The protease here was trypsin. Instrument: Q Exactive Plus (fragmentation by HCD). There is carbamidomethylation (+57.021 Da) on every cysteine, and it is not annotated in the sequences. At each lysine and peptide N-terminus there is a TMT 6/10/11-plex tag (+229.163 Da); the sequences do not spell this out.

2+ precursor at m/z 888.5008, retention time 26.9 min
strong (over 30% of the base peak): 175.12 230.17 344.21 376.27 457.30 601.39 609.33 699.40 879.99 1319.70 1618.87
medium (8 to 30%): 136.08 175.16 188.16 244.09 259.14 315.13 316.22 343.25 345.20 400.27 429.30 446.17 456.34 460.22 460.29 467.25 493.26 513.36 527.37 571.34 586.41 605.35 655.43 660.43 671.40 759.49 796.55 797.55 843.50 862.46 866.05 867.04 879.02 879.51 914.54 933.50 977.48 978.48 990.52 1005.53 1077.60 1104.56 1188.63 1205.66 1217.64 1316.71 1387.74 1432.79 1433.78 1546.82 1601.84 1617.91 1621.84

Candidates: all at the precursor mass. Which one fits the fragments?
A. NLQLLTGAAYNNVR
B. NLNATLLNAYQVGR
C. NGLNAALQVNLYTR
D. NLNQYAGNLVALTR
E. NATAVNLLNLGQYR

Option D. b and y ions that find a matching peak: 5 for A, 7 for B, 5 for C, 19 for D and 3 for E.

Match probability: 99%
Assigned peaks: 136.08 = immonium Y, 175.12 = y1, 230.17 = tag ion, 259.14 = y2-NH3, 316.22 = a1, 344.21 = b1, 429.30 = a2, 457.30 = b2, 460.29 = y4, 571.34 = b3, 699.40 = b4, 843.50 = y8, 862.46 = b5, 879.99 = prec-NH3++, 914.54 = y9, 933.50 = b6, 990.52 = b7, 1077.60 = y10, 1104.56 = b8, 1188.63 = y11-NH3, 1205.66 = y11, 1217.64 = b9, 1316.71 = b10, 1319.70 = y12, 1387.74 = b11, 1432.79 = y13